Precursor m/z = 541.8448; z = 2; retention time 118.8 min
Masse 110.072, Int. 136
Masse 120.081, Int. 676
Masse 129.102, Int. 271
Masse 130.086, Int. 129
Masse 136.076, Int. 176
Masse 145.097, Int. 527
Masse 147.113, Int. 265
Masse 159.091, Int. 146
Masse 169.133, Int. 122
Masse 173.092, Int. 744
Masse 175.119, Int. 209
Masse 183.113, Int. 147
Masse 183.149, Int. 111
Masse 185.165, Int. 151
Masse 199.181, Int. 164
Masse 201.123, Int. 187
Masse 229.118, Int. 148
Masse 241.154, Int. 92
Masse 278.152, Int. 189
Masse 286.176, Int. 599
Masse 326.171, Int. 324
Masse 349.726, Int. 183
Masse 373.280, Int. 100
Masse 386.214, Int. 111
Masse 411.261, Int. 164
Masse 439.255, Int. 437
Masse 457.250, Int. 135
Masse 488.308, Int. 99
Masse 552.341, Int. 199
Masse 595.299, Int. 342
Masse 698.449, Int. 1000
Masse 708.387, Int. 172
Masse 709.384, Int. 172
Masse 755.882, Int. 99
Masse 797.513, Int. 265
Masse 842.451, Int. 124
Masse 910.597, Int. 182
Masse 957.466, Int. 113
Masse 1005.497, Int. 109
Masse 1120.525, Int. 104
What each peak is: 147.113 = y1 | 373.280 = y3 | 488.308 = y4 | 698.449 = y6 | 349.726 = y6^2 | 797.513 = y7 | 910.597 = y8 | 173.092 = b2 | 286.176 = b3 | 129.102 = y1-H2O | 130.086 = y1-NH3 | 145.097 = a2 | 201.123 = internal LD-CO | 229.118 = internal LD | 326.171 = internal PLD | 439.255 = internal PLDL | 552.341 = internal PLDLI
Possible sequences:
1. TALVPLDLIK - almost certain, 99%
Modifications: none | Elemental formula: C51H91N11O14 | Monoisotopic mass: 1081.6747 Da | Mass error: +0.3 ppm | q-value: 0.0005 | Observed mass: 1081.675 Da | Residues the ladder does not order: T1-A2, P5-L6

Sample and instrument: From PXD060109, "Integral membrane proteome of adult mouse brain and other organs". Sampled organism(s): Mus musculus. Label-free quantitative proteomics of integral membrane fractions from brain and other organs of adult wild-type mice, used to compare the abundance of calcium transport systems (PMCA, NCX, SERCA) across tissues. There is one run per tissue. The enzyme used for digestion was trypsin.